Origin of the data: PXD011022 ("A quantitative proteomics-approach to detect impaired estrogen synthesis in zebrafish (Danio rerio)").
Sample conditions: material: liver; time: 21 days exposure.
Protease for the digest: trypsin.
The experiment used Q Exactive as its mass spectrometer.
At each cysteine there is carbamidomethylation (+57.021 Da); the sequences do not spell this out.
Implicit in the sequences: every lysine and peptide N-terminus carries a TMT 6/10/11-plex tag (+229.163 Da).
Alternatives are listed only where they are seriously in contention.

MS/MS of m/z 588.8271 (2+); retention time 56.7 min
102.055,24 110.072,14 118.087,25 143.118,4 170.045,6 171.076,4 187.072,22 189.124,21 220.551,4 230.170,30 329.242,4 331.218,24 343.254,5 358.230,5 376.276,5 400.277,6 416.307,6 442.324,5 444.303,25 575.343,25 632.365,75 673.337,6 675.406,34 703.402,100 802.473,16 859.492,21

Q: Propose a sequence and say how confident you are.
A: {"TIMGAVGEAV": "confident, 99%"}

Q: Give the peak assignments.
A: 102.055 [imm E] | 118.087 [y1] | 187.072 [internal GE] | 189.124 [y2] | 230.170 [tag ion] | 331.218 [b1] | 416.307 [a2] | 444.303 [b2] | 575.343 [b3] | 632.365 [b4] | 675.406 [a5] | 703.402 [b5] | 802.473 [b6] | 859.492 [b7]

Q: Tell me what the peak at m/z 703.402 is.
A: At m/z 703.402: b5, corresponding to the first 5 residues (TIMGA), charge 1+.